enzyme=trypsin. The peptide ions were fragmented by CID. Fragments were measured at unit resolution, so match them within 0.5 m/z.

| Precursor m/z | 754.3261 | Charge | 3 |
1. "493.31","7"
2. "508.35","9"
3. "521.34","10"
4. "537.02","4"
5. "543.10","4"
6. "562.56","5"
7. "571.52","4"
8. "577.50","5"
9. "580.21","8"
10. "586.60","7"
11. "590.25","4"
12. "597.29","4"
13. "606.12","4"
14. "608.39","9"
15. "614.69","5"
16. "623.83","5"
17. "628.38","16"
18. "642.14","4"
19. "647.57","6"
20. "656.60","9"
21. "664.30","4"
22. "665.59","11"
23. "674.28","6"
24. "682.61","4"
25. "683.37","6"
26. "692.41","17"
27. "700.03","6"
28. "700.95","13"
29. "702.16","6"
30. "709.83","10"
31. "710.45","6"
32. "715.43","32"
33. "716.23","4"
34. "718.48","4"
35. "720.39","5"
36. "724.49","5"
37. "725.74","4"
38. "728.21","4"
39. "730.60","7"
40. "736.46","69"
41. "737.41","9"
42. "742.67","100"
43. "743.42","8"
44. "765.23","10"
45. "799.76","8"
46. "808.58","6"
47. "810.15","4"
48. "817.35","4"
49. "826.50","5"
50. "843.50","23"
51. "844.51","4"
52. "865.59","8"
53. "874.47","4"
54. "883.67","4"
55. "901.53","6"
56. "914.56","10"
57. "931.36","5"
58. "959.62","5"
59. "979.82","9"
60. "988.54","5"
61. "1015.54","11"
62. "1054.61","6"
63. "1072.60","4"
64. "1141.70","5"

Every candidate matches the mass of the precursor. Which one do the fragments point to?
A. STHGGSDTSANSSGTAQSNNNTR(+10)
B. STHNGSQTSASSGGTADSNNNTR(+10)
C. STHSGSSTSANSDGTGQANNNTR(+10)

STHGGSDTSANSSGTAQSNNNTR(+10), option A. b and y ions matched in the spectrum: 20 for A, 9 for B and 8 for C.

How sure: 0.99
Peak assignments: 508.35 (b11^2+ or y9^2+) | 580.21 (y11^2+) | 628.38 (y5) | 665.59 (b15-18^2+) | 700.95 (b16-18^2+) | 709.83 (b16^2+) | 715.43 (y6) | 826.50 (y7-17) | 843.50 (y7) | 844.51 (y7 isotope) | 865.59 (b19-18^2+) | 874.47 (b19^2+) | 901.53 (b10) | 914.56 (y8) | 988.54 (b21^2+) | 1015.54 (y9 or b11) | 1054.61 (y10-18) | 1072.60 (y10)